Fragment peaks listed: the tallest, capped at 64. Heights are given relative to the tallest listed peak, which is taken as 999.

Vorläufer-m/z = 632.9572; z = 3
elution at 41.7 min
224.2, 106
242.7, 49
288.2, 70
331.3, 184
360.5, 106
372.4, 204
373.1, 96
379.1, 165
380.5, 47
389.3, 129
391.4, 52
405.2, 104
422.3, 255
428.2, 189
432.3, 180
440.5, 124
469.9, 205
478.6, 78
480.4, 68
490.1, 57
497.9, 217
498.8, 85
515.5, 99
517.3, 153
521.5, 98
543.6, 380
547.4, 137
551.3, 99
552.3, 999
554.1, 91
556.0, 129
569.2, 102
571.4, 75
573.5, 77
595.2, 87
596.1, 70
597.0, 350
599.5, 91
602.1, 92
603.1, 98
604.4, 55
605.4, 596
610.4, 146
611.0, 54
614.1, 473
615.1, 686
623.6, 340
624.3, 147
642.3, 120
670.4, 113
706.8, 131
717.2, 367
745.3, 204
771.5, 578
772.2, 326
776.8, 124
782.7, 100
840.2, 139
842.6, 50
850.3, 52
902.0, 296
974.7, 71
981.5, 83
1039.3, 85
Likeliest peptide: EIIEEMC(cam)EIMNSKDR
Match confidence: 90%
Could also be: none
PTMs: carbamidomethylation on C7
Calculated mass: 1895.8427 Da
Precursor error: +3.7 ppm
Backbone bonds with an ion: 6 of 14
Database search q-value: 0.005
From protein: Purine operon repressor PurR (C8U37_10353, A0A2T5IPD0)
Residues: 82-96
Order not fixed by the main ion series: E1-I2, C7-E8, I9-R15
Fragment assignments: 432.3 -> y7(2+) | 642.3 -> y10(2+) | 706.8 -> y11(2+) | 771.5 -> y12(2+) | 552.3 -> y13(3+) | 614.1 -> b5 | 745.3 -> b6

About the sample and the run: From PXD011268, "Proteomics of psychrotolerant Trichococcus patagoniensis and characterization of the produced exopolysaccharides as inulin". The sample is from Trichococcus patagoniensis. Enzymatic digestion was performed using trypsin. The spectra come from LTQ Orbitrap, and fragmentation was by CID. Fragment masses are of low resolution, good to about 0.5 m/z.